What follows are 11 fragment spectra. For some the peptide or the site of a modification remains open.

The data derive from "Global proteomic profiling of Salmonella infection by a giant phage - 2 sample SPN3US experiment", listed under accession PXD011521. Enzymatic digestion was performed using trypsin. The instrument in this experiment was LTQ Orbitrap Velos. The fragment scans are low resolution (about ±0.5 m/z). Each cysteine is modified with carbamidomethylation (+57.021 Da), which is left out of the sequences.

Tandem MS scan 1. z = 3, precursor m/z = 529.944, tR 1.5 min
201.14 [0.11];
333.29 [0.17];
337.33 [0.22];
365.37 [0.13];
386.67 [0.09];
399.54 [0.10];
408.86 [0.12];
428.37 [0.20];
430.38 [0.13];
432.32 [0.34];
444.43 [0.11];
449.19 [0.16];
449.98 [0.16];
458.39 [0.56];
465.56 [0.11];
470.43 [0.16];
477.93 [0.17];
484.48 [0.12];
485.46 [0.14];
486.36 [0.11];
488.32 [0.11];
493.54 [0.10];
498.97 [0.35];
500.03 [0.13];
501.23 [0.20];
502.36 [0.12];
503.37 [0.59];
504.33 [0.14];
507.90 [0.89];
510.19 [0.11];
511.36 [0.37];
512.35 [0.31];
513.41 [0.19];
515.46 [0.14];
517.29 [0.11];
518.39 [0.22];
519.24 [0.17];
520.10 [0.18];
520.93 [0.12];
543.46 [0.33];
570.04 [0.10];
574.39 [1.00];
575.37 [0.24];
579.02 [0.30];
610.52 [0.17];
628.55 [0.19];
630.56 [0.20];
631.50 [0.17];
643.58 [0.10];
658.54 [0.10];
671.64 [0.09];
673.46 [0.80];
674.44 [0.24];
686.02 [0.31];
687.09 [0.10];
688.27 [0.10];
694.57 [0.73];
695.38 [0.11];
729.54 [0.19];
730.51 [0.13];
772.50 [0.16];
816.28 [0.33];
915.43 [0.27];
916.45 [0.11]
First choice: SLTDAAQ(+0.98)QVVAAVEGK
Chance of being right: 75%
Other candidates: SLTDAAQQ(+0.98)VVAAVEGK - 20%
Localization is not certain.
Ion assignments (first sequence):
ion	m/z
y6	574.39
b10++	507.90
y7	673.46
y14++	694.57
y5	503.37
b9++	458.39
b10-H2O++	498.97
y4	432.32
b11++	543.46
b8	816.28
b12++	579.02
b9	915.43
y6 iso1	575.37
y7 iso1	674.44
b13++	628.55
y3	333.29
y8	772.50
y5 iso1	504.33
y10++	515.46
b8++	408.86
b5	488.32
b9 iso1	916.45
b2	201.14
b7	688.27
b12-H2O++	570.04

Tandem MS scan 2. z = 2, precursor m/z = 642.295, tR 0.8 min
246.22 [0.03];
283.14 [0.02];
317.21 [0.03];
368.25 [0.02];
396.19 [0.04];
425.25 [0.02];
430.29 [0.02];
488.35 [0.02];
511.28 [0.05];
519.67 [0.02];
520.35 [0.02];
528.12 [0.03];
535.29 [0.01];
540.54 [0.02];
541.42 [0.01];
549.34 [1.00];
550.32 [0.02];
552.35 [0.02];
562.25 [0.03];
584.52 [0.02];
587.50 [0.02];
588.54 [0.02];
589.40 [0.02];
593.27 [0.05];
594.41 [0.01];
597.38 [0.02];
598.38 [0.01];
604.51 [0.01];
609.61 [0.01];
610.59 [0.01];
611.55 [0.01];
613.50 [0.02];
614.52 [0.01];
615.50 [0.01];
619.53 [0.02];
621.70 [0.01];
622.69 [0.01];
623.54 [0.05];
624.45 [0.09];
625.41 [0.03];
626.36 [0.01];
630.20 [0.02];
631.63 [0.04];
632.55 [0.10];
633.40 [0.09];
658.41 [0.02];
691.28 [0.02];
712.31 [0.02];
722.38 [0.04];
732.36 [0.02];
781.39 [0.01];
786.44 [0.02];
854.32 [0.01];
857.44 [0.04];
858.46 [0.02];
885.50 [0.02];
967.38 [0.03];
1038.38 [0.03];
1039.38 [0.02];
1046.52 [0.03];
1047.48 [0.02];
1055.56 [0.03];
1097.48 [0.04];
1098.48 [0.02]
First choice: DAPDYQ(+0.98)YLAAR
Chance of being right: 99%
Theoretical neutral mass: 1282.5830 Da
Backbone bonds with an ion: 5 of 10
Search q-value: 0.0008
Order not shown by the fragments: D1-A2, P3-Y5, Y7-L8, A10-R11
Ion assignments:
ion	m/z
y9++	549.34
y5	593.27
y6	722.38
y9	1097.48
b9	1038.38
y3	317.21
b8	967.38
y2	246.22
b5	562.25
b6	691.28
y9 iso1	1098.48
b9 iso1	1039.38
y5 iso1	594.41

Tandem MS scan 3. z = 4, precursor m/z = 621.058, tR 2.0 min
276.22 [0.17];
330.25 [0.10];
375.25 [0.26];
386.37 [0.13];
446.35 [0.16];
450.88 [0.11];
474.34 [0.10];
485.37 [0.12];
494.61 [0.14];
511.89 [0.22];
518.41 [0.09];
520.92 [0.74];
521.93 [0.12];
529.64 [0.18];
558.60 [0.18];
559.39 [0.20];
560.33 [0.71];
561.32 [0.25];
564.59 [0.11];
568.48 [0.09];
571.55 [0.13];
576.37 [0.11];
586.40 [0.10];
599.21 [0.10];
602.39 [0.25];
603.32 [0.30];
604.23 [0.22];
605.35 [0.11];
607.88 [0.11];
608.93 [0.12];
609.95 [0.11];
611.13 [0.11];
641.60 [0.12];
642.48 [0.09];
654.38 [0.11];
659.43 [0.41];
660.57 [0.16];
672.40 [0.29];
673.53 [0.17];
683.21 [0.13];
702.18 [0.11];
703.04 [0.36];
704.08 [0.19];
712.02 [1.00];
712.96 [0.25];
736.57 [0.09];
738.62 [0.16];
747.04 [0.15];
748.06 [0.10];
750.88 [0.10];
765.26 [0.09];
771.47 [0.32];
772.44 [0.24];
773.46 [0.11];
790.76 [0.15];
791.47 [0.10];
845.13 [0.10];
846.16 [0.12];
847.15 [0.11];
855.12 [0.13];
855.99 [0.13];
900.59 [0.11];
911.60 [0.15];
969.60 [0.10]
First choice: VDTGSVLVESAGETM(+15.99)TDIVNAVTR via the M+1 peak
Chance of being right: 99%
Theoretical neutral mass: 2479.2112 Da
Backbone bonds with an ion: 13 of 23
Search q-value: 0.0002
Order not shown by the fragments: V1-V6, S10-A11, E13-M15, T16-D17, T23-R24
Ion assignments:
ion	m/z
y13++	712.02
y5	560.33
y6	659.43
b8	771.47
b7	672.40
y3	375.25
y5 iso1	561.32
b6	559.39
b12++	558.60
y2	276.22
y6 iso1	660.57
y4	446.35
b15++	747.04
b18++	911.60
b17++	855.12
b7-H2O	654.38
b9	900.59

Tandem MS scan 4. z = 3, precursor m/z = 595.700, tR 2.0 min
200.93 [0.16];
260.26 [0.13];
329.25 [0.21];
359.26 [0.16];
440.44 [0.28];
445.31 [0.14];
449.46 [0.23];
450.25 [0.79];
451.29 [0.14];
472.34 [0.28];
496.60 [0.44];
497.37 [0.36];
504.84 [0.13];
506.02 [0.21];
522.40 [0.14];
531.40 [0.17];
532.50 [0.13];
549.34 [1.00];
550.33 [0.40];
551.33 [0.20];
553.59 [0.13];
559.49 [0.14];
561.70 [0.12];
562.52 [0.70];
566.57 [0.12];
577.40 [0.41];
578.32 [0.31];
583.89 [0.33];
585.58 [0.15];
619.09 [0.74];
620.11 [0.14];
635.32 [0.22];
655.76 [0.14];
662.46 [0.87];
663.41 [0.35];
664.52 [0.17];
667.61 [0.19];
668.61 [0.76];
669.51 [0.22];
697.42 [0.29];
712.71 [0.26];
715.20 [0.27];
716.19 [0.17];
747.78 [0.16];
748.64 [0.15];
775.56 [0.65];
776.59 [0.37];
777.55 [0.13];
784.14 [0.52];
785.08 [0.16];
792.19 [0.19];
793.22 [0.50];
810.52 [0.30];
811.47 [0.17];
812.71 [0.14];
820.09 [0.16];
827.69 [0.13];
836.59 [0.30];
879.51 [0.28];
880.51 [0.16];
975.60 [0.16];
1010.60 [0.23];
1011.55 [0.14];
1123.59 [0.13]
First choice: ISGVTPAAISILLVW(+3.99)LK
Chance of being right: 90%
Theoretical neutral mass: 1784.0812 Da
Backbone bonds with an ion: 12 of 16
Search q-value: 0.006
Order not shown by the fragments: G3-V4, T5-A8
Ion assignments:
ion	m/z
y4	549.34
y5	662.46
y3	450.25
b14++	668.61
b13++	619.09
b12++	562.52
y6	775.56
y15++	793.22
y4 iso1	550.33
y6 iso1	776.59
y5 iso1	663.41
y16++	836.59
b9	810.52
b8	697.42
b10-H2O++	440.44
b10-H2O	879.51
y13++	715.20
b10++	449.46
b11	1010.60
b11++	506.02
a4	329.25
b9 iso1	811.47
y4-H2O	531.40
b10-H2O iso1	880.51
y8	975.60
b16++	820.09
b11 iso1	1011.55
y3 iso1	451.29
y16-H2O++	827.69
b12-H2O++	553.59
y2	260.26

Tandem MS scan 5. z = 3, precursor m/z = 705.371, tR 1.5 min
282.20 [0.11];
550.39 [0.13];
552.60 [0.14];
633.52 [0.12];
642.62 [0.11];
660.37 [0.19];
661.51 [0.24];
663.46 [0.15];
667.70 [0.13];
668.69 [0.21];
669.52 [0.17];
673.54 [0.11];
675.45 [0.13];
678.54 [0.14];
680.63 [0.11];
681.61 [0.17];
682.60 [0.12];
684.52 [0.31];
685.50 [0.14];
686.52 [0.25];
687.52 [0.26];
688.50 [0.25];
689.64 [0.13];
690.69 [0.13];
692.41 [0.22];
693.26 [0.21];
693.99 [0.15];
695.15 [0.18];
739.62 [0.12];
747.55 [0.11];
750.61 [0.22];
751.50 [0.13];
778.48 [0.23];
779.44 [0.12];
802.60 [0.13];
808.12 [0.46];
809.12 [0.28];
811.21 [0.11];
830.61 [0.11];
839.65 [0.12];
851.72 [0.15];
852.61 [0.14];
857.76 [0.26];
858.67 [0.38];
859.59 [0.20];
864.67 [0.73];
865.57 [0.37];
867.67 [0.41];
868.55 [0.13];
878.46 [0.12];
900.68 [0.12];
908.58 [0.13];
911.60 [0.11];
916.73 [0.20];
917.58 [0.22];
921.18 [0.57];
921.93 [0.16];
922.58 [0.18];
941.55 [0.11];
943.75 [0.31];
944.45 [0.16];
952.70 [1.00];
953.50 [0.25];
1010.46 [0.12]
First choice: (+26.02)-IAAVLQHVNSNYDIDLFR
Chance of being right: 85%
Theoretical neutral mass: 2113.0956 Da
Backbone bonds with an ion: 9 of 17
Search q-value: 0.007
Order not shown by the fragments: I1-A2, Q6-H7, V8-N11, D15-R18
Ion assignments:
ion	m/z
y16++	952.70
y14++	867.67
b8 or y14-H2O++	858.67
y6	778.48
y5	663.46
y11++	678.54
y4	550.39
y6 iso1	779.44
y13++	811.21
b3	282.20
y7	941.55

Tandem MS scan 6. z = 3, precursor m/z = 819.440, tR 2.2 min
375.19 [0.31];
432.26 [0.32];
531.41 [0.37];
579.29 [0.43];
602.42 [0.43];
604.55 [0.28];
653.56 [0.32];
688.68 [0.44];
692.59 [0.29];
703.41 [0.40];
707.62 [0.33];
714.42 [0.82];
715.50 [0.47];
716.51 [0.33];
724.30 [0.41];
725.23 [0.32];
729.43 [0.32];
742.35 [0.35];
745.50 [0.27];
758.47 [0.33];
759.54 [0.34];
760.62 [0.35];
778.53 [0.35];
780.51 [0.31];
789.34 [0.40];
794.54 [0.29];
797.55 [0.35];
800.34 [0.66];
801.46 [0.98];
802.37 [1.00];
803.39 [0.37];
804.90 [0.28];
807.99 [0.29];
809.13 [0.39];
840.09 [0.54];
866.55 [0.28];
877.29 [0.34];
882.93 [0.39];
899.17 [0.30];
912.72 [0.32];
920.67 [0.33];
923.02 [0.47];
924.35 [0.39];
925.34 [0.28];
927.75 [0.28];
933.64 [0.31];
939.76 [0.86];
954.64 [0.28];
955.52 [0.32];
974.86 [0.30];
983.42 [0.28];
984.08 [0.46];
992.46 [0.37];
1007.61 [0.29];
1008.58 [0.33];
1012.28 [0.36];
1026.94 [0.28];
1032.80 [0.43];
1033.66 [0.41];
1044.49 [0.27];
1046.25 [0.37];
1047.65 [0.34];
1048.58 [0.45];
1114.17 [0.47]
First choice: APAVLATGVGSIAVVSAITQAADW(+31.99)R
Chance of being right: 30%
Other candidates: APAVIATGVGSIAVVSAITQAADW(+31.99)R - 5%
The I/L forms fit the peaks equally well.
Ion assignments (first sequence):
ion	m/z
b21++	939.76
b19++	840.09
b23++	1032.80
y4	579.29
b18++	789.34
y8	992.46
y6	778.53
b9	780.51
y2-H2O	375.19
b22++	974.86
b14++	604.55

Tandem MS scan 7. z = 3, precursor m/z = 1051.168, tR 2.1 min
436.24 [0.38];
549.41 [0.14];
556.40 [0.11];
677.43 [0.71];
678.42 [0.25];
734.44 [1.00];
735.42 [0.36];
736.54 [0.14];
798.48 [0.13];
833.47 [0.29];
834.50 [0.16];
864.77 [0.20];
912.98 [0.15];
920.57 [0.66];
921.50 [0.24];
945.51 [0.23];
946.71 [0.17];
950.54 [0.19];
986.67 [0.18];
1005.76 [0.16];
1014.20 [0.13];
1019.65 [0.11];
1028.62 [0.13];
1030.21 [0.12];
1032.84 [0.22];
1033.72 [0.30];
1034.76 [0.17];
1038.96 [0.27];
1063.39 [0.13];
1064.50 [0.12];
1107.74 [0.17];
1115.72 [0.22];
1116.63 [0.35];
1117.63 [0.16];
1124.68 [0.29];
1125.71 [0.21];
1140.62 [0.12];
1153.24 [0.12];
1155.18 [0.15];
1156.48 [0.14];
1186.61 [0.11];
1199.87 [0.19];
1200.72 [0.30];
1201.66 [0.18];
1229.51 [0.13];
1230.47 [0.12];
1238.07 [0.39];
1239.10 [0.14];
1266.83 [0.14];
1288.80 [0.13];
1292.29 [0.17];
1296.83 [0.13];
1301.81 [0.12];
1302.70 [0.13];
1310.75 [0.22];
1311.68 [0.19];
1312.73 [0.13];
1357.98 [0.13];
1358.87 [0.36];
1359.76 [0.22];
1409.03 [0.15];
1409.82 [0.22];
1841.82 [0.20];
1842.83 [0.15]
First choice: SLLNQN(+0.98)GDGYGGSLTYAIGEGYSVGGAITTSK
Chance of being right: 75%
Ion assignments:
ion	m/z
y8	734.44
y7	677.43
y10	920.57
b25++	1238.07
y4	436.24
y8 iso1	735.42
b28++	1358.87
b22++	1116.63
b24-H2O++	1200.72
y9	833.47
y7 iso1	678.42
y10 iso1	921.50
b22-H2O++	1107.74
y9 iso1	834.50
y24++	1155.18
y5	549.41
b26++	1266.83
b10	1063.39
y12	1140.62
b5	556.40

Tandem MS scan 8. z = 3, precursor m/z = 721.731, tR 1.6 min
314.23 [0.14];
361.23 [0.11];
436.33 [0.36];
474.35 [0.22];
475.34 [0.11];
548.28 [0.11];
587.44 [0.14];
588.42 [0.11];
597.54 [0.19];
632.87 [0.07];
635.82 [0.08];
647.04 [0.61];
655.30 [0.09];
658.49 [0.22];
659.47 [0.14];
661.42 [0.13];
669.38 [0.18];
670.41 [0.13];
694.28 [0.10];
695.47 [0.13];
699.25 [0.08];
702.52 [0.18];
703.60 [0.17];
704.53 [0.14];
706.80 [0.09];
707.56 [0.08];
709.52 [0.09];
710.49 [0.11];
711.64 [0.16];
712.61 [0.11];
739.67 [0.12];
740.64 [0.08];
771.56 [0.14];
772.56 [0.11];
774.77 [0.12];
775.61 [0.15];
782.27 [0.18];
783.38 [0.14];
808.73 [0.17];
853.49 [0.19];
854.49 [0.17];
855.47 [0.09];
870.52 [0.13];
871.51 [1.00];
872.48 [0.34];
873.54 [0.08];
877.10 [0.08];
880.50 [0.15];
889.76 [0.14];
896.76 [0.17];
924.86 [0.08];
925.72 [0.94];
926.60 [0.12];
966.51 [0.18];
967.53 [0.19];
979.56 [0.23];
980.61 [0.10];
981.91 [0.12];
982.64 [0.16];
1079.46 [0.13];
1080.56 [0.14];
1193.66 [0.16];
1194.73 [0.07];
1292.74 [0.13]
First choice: SIIPPGTTLLAEVPLLDNN(+0.98)GK
Chance of being right: 85%
Other candidates: SIIPPGTTLLAEVPLLDN(+0.98)NGK - 15%
Localization is not certain.
Theoretical neutral mass: 2162.1835 Da
Backbone bonds with an ion: 10 of 20
Order not shown by the fragments: S1-I2, P5-T8, L10-E12, D17-K21
Ion assignments (first sequence):
ion	m/z
y8	871.51
y18++	925.72
b13++	647.04
y8++	436.33
y8 iso1	872.48
b12++	597.54
y8-H2O	853.49
b16++	808.73
b12	1193.66
b9	880.50
b3	314.23
b13	1292.74
b14++	695.47
y6	661.42
y19++	981.91
y5	548.28
y17++	877.10
y13++	699.25
b12 iso1	1194.73

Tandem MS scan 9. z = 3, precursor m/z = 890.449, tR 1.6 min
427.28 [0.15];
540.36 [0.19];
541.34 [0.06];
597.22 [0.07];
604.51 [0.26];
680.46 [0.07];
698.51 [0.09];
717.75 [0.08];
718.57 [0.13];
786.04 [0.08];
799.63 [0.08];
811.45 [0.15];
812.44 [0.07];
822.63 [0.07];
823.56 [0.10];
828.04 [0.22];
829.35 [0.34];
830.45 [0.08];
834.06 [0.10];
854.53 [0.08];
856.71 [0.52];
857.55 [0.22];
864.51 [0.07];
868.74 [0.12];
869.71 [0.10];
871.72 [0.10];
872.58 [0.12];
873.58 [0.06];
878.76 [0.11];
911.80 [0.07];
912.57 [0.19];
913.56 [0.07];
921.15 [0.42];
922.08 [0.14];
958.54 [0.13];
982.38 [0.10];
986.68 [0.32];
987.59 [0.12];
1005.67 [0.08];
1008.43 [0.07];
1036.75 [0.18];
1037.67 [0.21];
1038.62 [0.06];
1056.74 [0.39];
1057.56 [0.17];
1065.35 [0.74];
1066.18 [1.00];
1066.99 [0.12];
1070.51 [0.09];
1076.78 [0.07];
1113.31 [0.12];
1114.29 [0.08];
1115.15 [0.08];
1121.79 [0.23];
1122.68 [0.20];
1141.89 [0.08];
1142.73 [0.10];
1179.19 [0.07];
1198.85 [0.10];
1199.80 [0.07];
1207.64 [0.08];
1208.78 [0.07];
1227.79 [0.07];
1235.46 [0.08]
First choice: AIELLGTMQ(+0.98)GGYNIHPLIDALDDAK
Chance of being right: 80%
Other candidates: AIELLGTMQGGYN(+0.98)IHPLIDALDDAK - 5%
Localization is not certain.
Ion assignments (first sequence):
ion	m/z
y20++	1065.35
y16++	856.71
y17++	921.15
y20-H2O++	1056.74
b8 or y23+++	829.35
y18++	986.68
y11++	604.51
y15++	828.04
b5	540.36
b4	427.28
b8-H2O	811.45
b9	958.54
b7	698.51
y10	1070.51
y14++	799.63
y11	1207.64
b12	1235.46
b6	597.22
b7-H2O	680.46
b8-H2O iso1	812.44
y11 iso1	1208.78
b5 iso1	541.34

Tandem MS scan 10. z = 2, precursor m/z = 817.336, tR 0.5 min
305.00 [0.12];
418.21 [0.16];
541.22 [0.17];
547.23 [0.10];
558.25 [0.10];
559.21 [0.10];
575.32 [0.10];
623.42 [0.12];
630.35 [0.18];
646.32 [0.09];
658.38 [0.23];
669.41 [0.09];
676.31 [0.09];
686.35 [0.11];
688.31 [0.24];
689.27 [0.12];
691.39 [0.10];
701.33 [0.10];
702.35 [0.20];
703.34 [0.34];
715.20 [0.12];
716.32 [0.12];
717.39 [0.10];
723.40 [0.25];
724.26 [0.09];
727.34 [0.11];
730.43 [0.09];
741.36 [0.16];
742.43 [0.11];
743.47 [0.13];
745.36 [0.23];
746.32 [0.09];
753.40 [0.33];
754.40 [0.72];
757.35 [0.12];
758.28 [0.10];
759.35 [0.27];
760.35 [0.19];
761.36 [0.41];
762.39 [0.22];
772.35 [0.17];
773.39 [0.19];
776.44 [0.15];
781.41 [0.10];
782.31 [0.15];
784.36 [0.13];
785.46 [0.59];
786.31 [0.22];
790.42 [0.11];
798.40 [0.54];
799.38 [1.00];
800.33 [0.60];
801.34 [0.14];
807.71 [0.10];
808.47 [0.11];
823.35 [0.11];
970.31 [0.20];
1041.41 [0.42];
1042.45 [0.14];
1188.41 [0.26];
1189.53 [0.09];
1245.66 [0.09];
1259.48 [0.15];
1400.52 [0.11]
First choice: STGEAM(+15.99)AM(+31.99)MEELASK
Chance of being right: 85%
Other candidates: STGEAM(+15.99)AMM(+31.99)EELASK - 5%
Localization is not certain.
Theoretical neutral mass: 1632.6681 Da
Backbone bonds with an ion: 10 of 14
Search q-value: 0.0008
Order not shown by the fragments: S1-T2, G3-E4, M8-M9, S14-K15
Ion assignments (first sequence):
ion	m/z
y9	1041.41
y10	1188.41
y13++	723.40
y8	970.31
y11++	630.35
y4	418.21
y11	1259.48
y9 iso1	1042.45
y3	305.00
b13	1400.52
precursor-H2O++	808.47
y5	547.23
y10 iso1	1189.53
y6	676.31
b7-H2O	646.32

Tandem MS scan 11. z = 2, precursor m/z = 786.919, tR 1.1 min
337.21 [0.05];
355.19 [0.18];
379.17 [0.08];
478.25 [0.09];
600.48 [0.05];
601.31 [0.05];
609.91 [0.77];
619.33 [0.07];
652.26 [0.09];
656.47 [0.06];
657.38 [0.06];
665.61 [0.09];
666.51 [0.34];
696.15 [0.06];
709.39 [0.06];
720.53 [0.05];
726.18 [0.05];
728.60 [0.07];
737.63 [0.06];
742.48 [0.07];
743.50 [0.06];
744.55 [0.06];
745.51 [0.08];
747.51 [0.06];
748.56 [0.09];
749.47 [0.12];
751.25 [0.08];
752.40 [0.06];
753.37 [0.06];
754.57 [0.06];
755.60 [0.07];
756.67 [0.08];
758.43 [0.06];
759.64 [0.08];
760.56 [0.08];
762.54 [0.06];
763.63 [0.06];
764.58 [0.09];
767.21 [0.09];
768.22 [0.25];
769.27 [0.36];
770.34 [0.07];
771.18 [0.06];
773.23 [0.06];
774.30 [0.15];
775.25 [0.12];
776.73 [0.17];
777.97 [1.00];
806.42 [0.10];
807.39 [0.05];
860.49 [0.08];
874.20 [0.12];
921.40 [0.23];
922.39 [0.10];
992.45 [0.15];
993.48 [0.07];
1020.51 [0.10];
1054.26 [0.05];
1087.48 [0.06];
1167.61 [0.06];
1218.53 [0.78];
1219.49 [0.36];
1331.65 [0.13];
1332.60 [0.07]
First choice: QILPEANSQ(+0.98)IVGFR
Chance of being right: 80%
Other candidates: QILPEAN(+0.98)SQIVGFR - 15%
Localization is not certain.
Ion assignments (first sequence):
ion	m/z
precursor-H2O++	777.97
y11	1218.53
y11++	609.91
y11 iso1	1219.49
y12++	666.51
y8	921.40
b3	355.19
y9	992.45
y12	1331.65
y8 iso1	922.39
b6	652.26
y4	478.25
y3	379.17
y9 iso1	993.48
y12 iso1	1332.60
b3-H2O	337.21